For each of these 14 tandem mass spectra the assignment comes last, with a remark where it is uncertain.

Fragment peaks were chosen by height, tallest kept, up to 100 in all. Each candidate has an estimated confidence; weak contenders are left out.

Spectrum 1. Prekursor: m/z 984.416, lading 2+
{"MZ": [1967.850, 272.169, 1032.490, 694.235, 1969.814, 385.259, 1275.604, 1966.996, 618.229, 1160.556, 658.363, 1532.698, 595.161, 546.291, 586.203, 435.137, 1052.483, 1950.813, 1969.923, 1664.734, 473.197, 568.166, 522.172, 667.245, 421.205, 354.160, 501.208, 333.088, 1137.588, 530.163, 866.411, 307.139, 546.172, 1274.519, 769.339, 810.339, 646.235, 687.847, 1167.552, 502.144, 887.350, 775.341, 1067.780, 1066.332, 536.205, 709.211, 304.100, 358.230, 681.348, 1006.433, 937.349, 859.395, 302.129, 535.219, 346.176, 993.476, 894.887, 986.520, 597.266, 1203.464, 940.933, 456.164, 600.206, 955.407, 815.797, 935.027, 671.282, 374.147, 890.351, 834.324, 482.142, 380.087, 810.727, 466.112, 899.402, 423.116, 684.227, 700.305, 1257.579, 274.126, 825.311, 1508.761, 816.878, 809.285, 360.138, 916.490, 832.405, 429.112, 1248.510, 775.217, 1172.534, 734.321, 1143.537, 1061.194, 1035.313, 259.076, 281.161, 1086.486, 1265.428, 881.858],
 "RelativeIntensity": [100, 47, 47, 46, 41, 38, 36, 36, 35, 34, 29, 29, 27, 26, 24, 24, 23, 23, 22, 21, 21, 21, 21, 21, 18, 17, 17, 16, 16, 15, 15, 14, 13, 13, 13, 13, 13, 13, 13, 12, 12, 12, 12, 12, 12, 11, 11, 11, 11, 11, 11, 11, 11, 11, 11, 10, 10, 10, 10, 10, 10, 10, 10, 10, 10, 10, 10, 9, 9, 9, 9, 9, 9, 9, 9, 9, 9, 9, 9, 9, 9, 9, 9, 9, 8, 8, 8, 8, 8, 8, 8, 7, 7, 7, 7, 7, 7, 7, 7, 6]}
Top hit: GDMMC[Carbamidomethyl]VNQN[Ammonia-loss]GGYLC[Carbamidomethyl]IPR
ID confidence: 0.70
Assigned peaks: y2 (272.17) | b3 (304.10) | int C[Carbamidomethyl]VN (374.15) | y3 (385.26) | int MMC[Carbamidomethyl] (423.12) | b4 (435.14) | b5 (595.16) | y5 (658.36) | b6 (694.24) | y9 (1032.49) | y10-17 (1143.54) | y10 (1160.56) | y11-17 (1257.58) | y14 (1664.73)

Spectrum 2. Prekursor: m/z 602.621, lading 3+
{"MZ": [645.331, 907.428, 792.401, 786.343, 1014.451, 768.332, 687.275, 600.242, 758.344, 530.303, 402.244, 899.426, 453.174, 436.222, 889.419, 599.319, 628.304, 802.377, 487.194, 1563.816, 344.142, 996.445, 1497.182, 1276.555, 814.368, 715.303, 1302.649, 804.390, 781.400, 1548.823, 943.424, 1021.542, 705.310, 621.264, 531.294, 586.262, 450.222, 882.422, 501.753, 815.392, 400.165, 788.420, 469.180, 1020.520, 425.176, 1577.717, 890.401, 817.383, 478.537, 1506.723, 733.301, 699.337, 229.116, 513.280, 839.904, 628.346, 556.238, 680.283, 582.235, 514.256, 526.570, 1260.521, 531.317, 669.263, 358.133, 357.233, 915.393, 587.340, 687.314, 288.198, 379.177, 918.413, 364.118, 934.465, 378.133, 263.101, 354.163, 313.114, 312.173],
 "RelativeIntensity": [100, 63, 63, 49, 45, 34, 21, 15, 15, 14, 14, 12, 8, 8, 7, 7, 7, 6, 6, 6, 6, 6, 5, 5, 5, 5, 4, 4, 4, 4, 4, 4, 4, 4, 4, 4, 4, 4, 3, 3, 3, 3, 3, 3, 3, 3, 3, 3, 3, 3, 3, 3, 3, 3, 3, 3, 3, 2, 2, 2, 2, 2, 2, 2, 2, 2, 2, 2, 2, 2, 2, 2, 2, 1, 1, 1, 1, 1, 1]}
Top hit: AEDHFSVIDFN[Deamidated]QNIR
ID confidence: 0.90
Could also be: AEDHFSVIDFNQ[Deamidated]NIR 0.05
Protein: Inter-alpha-trypsin inhibitor heavy chain H2 (ITIH2, P19823) | Residues: 342-356 | Residues the ladder does not order: A1-H4, N13-R15
Assigned peaks for the leading candidate: int ID (229.12) | int DF (263.10) | b6(2+) (344.14) | int DFN[Deamidated] (378.13) | int DHF (400.17) | y3 (402.24) | a4 (425.18) | b8(2+) (450.22) | b4 (453.17) | int DHFS (487.19) | y8-18(2+) (501.75) | y4-17 (513.28) | y4 (530.30) | b5-18 (582.24) | b5 (600.24) | y5-17 (628.30) | y5 (645.33) | b6-18 (669.26) | b6 (687.28) | a7 (758.34) | b7-18 (768.33) | b7 (786.34) | y6 (792.40) | y7-18 (889.42) | y7-17 (890.40) | b8 (899.43) | y7 (907.43) | b9-18 (996.45) | b9 (1014.45) | y8 (1020.52) | b11 (1276.56)

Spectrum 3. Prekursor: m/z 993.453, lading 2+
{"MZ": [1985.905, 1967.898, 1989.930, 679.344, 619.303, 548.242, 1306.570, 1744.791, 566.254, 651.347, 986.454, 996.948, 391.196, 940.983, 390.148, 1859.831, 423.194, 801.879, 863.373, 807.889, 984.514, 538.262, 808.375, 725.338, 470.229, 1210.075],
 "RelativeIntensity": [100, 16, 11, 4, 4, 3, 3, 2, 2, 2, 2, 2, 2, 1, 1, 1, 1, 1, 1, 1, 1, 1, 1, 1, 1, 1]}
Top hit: ELEGHISDLQEDLDSER isolated at M+1
ID confidence: 0.80
Could also be: ELEGHISDLQ[Deamidated]EDLDSER 0.05
Protein: Myosin-11 (MYH11, P35749) | Residues: 1115-1131
Assigned peaks for the leading candidate: y3 (391.20) | a5 (538.26) | b5-18 (548.24) | b5 (566.25) | y5 (619.30) | a6 (651.35) | b6 (679.34) | y7 (863.37) | y11 (1306.57)

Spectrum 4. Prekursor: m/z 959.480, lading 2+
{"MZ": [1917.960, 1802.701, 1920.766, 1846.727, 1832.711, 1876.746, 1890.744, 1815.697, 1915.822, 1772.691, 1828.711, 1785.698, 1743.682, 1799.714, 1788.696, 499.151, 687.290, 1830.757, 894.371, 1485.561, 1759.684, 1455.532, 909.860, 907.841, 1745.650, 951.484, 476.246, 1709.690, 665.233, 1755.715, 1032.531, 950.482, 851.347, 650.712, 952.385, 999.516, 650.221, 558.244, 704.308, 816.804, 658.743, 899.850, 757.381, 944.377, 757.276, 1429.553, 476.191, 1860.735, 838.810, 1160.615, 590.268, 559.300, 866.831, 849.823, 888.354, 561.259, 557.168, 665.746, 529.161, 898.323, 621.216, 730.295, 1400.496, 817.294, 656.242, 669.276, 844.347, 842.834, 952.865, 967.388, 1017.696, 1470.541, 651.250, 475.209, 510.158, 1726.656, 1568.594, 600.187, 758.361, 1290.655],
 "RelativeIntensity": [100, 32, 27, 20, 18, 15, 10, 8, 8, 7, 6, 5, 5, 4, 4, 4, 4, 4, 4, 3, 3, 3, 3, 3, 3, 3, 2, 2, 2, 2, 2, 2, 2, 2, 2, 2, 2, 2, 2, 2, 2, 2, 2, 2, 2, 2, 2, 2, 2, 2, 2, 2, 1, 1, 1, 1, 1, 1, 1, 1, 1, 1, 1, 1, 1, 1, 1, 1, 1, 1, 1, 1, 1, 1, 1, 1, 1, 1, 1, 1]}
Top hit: KATQQ[Deamidated]AEQLSNELATER
ID confidence: 0.15
Could also be: KATQ[Deamidated]QAEQLSNELATER 0.15; KATQQAEQ[Deamidated]LSNELATER 0.05
Assigned peaks for the leading candidate: y4 (476.25) | b14(2+) (757.38) | b7 (758.36) | prec-18(2+) (950.48) | b9 (999.52) | y9 (1032.53) | prec (1917.96)

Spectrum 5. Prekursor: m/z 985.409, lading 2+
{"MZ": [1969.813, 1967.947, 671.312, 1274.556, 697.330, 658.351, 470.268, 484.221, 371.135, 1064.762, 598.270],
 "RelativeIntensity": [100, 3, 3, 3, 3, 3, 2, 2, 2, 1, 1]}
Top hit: MLYDMENPPADEYFGR with a sodium ion in place of a proton (+21.982 Da); the site is not settled
ID confidence: 0.40
Assigned peaks: y5 (671.31) | prec (1969.81)

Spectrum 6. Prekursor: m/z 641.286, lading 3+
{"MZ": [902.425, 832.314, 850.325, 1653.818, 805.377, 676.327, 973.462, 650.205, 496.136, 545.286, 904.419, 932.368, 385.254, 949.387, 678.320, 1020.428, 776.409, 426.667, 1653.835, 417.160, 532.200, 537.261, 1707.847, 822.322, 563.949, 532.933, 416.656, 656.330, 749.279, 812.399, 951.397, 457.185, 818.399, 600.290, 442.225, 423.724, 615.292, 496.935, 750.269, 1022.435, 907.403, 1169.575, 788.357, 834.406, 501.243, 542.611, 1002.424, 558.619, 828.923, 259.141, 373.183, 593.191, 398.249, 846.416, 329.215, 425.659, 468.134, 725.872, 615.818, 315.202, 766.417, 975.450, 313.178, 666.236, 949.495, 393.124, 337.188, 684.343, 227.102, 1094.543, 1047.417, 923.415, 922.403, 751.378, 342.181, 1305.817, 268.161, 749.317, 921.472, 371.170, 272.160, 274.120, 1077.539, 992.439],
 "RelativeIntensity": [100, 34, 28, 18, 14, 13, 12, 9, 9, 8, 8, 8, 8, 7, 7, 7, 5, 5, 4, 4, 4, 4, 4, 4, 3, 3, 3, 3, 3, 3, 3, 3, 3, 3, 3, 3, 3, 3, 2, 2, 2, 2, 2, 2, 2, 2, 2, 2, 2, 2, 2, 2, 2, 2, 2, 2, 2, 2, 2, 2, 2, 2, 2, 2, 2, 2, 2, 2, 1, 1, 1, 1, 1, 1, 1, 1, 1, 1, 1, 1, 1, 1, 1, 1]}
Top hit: C[Cysteinyl]WSPGVTVAPEMC[Carbamidomethyl]PIR
ID confidence: 0.85
Protein: Fibrillin-1 (FBN1, P35555) | Residues: 365-380 | Residues the ladder does not order: C1-S3, P14-R16
Assigned peaks: int PE (227.10) | int TVA (272.16) | int WS (274.12) | int WSP (371.17) | y3 (385.25) | a3 (468.13) | b3 (496.14) | y4 (545.29) | b4 (593.19) | b5 (650.21) | y12-18(2+) (656.33) | y5 (676.33) | b6 (749.28) | y6-17 (788.36) | y6 (805.38) | b7-18 (832.31) | b7 (850.33) | y7 (902.43) | b8 (949.39) | y8 (973.46) | a9 (992.44) | b9-18 (1002.42) | b9 (1020.43)

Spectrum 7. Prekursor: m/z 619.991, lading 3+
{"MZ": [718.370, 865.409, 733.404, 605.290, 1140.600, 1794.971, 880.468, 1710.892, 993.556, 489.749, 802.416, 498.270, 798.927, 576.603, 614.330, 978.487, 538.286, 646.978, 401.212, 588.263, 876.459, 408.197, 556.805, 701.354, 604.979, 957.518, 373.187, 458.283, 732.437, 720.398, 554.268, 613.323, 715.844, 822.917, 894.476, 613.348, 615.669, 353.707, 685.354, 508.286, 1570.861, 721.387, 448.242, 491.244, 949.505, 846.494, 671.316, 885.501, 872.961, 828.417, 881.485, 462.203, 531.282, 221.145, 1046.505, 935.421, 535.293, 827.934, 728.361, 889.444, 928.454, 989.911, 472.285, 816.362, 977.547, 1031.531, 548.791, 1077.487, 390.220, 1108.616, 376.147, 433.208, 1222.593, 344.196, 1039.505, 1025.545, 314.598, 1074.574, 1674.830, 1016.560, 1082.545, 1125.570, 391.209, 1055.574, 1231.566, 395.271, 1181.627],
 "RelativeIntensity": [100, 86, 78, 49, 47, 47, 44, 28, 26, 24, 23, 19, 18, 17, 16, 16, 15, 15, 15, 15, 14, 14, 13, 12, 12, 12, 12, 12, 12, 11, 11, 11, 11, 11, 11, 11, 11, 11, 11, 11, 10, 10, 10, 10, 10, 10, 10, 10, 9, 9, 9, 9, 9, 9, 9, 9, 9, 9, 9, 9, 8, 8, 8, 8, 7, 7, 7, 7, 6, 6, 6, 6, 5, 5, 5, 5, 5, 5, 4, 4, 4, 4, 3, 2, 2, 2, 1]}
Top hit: no confident match

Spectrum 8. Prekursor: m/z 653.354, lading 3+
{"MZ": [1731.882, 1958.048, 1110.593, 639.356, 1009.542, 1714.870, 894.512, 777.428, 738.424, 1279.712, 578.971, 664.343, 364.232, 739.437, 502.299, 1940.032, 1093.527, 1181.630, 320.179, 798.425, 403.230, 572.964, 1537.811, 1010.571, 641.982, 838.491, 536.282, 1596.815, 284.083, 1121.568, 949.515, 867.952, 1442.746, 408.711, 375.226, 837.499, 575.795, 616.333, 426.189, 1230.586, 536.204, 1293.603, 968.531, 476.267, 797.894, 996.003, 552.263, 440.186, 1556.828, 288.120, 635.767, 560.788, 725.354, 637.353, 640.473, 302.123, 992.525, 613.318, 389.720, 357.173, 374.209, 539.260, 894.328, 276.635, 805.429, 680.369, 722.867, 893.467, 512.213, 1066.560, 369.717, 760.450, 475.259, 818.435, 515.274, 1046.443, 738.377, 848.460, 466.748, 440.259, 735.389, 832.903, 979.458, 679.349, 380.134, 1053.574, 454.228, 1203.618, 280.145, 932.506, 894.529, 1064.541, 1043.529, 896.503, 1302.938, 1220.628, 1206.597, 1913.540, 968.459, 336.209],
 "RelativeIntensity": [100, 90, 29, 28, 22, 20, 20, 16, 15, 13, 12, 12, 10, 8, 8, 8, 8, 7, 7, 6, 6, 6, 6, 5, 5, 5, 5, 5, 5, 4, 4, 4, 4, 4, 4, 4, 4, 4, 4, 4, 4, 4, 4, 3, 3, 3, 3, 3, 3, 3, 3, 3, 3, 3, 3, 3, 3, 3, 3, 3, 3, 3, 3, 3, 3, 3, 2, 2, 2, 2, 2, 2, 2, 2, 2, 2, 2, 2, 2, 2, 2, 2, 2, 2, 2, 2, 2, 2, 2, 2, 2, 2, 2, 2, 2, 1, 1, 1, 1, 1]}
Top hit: IIHGN[Deamidated]QIATN[Deamidated]GVVHVIDR
ID confidence: 0.95
Protein: Periostin (POSTN, Q15063) | Residues: 211-228 | Residues the ladder does not order: I16-R18
Assigned peaks: int ATN[Deamidated] (288.12) | y5(2+) (320.18) | b3 (364.23) | y6(2+) (369.72) | y3 (403.23) | b9-17(2+) (466.75) | b9(2+) (475.26) | y4 (502.30) | b5 (536.28) | y5 (639.36) | b6 (664.34) | y6 (738.42) | b7 (777.43) | y7 (837.50) | b8 (848.46) | y8 (894.51) | b9 (949.52) | y9-17 (992.53) | y9 (1009.54) | b10 (1064.54) | y10 (1110.59) | b11 (1121.57) | y11 (1181.63) | b12-17 (1203.62) | b12 (1220.63) | y14 (1537.81) | y16-17 (1714.87) | y16 (1731.88) | prec (1958.05)

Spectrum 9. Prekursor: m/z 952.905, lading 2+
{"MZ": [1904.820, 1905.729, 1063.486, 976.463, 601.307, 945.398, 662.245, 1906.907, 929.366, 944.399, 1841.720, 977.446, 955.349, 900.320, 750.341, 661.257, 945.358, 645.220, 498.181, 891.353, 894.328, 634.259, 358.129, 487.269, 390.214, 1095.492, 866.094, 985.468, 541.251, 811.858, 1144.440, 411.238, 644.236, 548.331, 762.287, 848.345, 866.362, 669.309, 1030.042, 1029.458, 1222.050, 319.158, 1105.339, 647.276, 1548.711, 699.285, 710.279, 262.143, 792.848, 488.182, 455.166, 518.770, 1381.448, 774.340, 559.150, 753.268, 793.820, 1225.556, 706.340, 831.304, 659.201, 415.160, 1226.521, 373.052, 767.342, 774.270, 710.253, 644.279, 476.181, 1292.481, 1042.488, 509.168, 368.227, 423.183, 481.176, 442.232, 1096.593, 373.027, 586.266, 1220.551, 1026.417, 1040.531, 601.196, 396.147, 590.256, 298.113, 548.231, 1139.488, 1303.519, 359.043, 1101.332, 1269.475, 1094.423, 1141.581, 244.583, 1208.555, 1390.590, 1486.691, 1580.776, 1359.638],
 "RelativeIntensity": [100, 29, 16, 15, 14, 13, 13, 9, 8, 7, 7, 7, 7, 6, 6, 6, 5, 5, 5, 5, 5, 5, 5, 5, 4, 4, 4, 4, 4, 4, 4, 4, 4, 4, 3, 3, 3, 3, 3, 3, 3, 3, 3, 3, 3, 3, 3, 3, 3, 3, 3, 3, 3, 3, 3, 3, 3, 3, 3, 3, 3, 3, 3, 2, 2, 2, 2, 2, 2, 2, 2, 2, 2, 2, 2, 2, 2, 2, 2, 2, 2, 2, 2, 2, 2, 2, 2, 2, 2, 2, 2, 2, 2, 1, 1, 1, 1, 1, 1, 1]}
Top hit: NNEGTYYSPN[Deamidated]YNPQSR
ID confidence: 0.90
Protein: Ceruloplasmin (CP, P00450) | Residues: 485-500 | Residues the ladder does not order: N1-E3, T5-Y6, N10-Y11, Q14-R16
Assigned peaks: b3 (358.13) | y3 (390.21) | b4 (415.16) | y4 (487.27) | y5 (601.31) | b6-18 (661.26) | b6-17 (662.25) | y13(2+) (774.34) | b8 (929.37) | prec-17(2+) (944.40) | y8 (976.46) | b9 (1026.42) | y9 (1063.49) | y10-18 (1208.56) | y10 (1226.52) | prec (1904.82)

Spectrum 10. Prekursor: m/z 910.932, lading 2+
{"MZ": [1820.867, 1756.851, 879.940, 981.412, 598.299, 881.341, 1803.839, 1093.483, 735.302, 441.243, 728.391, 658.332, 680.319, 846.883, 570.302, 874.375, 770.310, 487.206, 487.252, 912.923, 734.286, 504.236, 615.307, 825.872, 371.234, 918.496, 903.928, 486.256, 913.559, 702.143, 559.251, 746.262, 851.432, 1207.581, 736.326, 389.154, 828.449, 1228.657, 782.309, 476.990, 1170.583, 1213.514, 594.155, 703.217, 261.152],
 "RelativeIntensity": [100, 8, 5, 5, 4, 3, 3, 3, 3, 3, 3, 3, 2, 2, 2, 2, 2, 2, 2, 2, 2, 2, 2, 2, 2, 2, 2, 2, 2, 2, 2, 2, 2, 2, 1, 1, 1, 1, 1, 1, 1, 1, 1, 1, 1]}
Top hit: KLEDEILVM[Oxidation]DDQN[Deamidated]NK
ID confidence: 0.45
Could also be: KLEDEILVM[Oxidation]DDQNN[Deamidated]K 0.20; KLEDEILVM[Oxidation]DDQ[Deamidated]NNK 0.20
Protein: Myosin-11 (MYH11, P35749) | Residues: 982-996
Assigned peaks for the leading candidate: y2 (261.15) | b3 (371.23) | b4 (486.26) | y4-17 (487.21) | y4 (504.24) | b5 (615.31) | b6 (728.39) | y6 (734.29) | y14(2+) (846.88) | y7 (881.34) | y9 (1093.48) | prec (1820.87)

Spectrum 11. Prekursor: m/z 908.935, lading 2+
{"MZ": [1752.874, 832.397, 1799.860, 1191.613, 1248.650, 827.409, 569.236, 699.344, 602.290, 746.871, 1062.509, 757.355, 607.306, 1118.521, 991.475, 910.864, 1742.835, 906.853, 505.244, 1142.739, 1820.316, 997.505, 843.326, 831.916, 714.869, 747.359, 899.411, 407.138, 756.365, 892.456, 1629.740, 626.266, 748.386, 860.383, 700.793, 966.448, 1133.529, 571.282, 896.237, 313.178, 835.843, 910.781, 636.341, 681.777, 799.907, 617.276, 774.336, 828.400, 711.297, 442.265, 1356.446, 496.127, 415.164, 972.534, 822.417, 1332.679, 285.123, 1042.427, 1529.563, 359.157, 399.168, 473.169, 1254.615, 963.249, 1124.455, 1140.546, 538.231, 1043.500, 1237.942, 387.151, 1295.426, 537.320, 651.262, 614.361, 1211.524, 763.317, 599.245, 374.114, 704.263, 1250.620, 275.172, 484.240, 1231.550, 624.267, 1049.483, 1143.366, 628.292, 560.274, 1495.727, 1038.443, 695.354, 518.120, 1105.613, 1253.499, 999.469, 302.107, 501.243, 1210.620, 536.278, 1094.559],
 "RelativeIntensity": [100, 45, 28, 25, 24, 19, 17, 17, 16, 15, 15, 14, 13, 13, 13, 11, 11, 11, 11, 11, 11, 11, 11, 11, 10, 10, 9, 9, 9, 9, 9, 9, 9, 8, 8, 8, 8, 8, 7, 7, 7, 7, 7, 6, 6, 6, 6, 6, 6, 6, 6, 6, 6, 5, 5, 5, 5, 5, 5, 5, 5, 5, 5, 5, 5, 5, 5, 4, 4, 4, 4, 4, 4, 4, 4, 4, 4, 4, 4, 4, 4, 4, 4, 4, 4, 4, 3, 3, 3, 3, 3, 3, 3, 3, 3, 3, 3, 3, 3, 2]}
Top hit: GPP[Oxidation]GPM[Oxidation]GPPGLAGPPGESGR
ID confidence: 0.50
Could also be: GPP[Oxidation]GP[Oxidation]MGPPGLAGPPGESGR 0.15
Assigned peaks for the leading candidate: int PM[Oxidation]GP (399.17) | int P[Oxidation]GPM[Oxidation] (415.16) | y5 (505.24) | b6 (569.24) | y6 (602.29) | b7 (626.27) | y7 (699.34) | y16-64(2+) (714.87) | y16(2+) (746.87) | y8 (756.37) | y9 (827.41) | y11 (997.51) | b12-18 (1043.50) | y12 (1094.56) | b13 (1118.52) | y13 (1191.61) | y14 (1248.65) | y19-17 (1742.84)

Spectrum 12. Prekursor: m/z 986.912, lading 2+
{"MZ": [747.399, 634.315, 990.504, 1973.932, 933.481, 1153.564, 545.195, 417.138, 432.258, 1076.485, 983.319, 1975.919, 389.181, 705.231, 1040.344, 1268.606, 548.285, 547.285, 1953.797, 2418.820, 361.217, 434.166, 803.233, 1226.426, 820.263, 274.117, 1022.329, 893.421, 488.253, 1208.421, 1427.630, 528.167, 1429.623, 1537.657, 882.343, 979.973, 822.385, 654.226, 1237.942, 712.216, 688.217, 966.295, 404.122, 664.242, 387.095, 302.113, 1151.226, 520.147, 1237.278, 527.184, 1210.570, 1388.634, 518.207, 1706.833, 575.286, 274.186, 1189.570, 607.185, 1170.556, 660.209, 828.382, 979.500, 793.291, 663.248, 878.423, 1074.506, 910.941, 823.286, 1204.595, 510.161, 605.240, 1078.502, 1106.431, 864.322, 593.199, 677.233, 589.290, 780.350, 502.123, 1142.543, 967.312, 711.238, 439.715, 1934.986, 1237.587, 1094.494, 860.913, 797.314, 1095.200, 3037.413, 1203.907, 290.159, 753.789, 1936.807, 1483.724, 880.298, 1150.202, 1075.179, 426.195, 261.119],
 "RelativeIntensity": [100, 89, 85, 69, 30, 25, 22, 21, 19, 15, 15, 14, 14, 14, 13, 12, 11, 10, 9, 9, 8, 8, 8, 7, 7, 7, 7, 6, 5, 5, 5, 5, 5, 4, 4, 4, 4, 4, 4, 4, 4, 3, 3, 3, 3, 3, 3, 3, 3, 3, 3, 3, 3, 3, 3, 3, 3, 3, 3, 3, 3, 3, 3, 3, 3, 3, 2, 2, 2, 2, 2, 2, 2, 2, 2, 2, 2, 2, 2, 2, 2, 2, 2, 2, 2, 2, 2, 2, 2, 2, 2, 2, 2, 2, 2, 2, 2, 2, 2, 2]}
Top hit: NGFDQ[Ammonia-loss]C[Carbamidomethyl]DYGWLSDASVR
ID confidence: 0.45
Could also be: N[Ammonia-loss]GFDQC[Carbamidomethyl]DYGWLSDASVR 0.25
Assigned peaks for the leading candidate: y2 (274.19) | b3-17 (302.11) | y3 (361.22) | int DQ[Ammonia-loss]C[Carbamidomethyl] (387.10) | b4-17 (417.14) | y4 (432.26) | b4 (434.17) | int DQ[Ammonia-loss]C[Carbamidomethyl]D (502.12) | b5-18 (527.18) | b5-17 (528.17) | b5 (545.20) | y5 (547.29) | y6 (634.32) | a6 (677.23) | b6 (705.23) | y7 (747.40) | b7-17 (803.23) | b7 (820.26) | y8 (933.48) | b8-17 (966.30) | b8 (983.32) | y9 (990.50) | b9-18 (1022.33) | b9 (1040.34) | y10 (1153.56) | b10-18 (1208.42) | b10 (1226.43) | y11 (1268.61)

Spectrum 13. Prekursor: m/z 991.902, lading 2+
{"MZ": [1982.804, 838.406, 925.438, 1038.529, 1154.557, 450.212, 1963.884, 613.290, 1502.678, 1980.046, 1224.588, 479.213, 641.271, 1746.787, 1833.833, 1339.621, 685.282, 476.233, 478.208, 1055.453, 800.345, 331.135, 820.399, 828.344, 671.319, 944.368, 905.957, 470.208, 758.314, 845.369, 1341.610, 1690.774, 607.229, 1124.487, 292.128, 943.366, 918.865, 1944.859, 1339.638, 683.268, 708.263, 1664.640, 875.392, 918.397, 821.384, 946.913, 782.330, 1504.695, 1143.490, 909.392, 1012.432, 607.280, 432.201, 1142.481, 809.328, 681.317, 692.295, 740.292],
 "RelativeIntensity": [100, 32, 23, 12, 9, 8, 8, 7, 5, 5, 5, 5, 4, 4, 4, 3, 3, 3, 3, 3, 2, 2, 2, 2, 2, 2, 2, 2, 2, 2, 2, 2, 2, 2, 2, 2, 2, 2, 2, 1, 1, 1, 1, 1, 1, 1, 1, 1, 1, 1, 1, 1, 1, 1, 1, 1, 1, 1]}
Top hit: FTAVEDQYYC[Carbamidomethyl]VDC[Carbamidomethyl]YK with a sodium ion in place of a proton (+21.982 Da); the site is not settled
ID confidence: 0.40
Assigned peaks: y3 (470.21) | b6 (685.28) | prec (1982.80)

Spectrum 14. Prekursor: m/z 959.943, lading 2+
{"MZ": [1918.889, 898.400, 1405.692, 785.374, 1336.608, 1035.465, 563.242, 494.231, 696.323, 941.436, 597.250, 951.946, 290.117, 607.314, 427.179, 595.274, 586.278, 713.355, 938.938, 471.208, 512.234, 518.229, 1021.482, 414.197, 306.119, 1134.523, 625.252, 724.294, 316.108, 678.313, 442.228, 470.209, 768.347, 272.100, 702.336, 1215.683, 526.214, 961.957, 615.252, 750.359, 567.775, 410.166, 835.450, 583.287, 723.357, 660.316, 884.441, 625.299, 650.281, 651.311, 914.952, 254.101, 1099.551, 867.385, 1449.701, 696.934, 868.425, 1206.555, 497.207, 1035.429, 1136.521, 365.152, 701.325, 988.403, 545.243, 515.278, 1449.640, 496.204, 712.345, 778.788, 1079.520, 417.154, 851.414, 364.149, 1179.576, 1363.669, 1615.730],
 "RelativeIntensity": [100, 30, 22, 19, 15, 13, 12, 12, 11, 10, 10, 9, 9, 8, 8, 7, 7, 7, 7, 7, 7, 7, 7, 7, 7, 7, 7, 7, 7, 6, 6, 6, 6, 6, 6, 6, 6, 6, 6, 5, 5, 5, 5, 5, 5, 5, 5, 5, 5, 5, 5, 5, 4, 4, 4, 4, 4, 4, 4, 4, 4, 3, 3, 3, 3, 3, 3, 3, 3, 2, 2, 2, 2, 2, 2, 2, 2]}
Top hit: N[Ammonia-loss]LDSTTVAVHGEEIYC[Carbamidomethyl]K
ID confidence: 0.70
Assigned peaks: y2-17 (290.12) | y3 (470.21) | b5-18 (496.20) | y8(2+) (518.23) | y9(2+) (567.78) | y4 (583.29) | b12-18(2+) (595.27) | b6-18 (597.25) | b6 (615.25) | b7-18 (696.32) | y5 (712.35) | b8-17 (768.35) | b8 (785.37) | b9 (884.44) | y7 (898.40) | b10 (1021.48) | y8 (1035.47) | y9 (1134.52) | b13 (1336.61) | y12 (1405.69) | b14 (1449.70) | prec (1918.89)

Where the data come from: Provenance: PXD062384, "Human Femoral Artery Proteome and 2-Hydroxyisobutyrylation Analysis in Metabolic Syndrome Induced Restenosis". Species: Homo sapiens. Peptides were generated by digestion with trypsin. These spectra were measured on timsTOF Pro. Note that fragments of known charge are reported as if singly charged.